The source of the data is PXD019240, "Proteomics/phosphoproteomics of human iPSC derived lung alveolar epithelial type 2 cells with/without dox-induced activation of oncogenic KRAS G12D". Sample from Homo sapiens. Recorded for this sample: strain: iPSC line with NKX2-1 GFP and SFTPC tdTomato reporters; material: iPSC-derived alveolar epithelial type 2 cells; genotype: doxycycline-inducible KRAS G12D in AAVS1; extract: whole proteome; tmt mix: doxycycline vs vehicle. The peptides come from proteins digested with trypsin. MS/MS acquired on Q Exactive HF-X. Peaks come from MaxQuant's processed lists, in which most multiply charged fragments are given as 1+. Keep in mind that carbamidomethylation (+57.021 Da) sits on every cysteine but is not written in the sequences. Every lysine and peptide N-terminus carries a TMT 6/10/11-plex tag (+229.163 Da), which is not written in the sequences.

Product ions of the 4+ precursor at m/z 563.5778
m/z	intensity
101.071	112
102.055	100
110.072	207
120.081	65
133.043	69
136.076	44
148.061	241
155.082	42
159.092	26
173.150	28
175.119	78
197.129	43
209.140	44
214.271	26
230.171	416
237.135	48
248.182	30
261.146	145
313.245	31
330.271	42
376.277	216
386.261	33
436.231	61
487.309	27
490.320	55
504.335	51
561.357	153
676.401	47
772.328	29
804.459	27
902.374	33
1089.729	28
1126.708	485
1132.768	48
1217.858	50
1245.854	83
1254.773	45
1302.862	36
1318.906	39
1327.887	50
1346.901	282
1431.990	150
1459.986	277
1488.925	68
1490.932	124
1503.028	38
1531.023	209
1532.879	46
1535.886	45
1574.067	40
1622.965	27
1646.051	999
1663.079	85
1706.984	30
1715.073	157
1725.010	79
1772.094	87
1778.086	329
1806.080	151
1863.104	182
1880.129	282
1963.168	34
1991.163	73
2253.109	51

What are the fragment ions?
101.071  imm(Q)
102.055  imm(E)
133.043  imm(C(cam))
148.061  y1
230.171  intact tag
261.146  y2
1132.768  b4
1217.858  a5
1245.854  b5
1318.906  a6
1346.901  b6
1431.990  a7
1459.986  b7
1503.028  a8
1531.023  b8
1646.051  b9
1778.086  a10
1806.080  b10
1863.104  b11
1963.168  a12
1991.163  b12

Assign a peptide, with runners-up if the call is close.
TSKKITIADCGQLE, high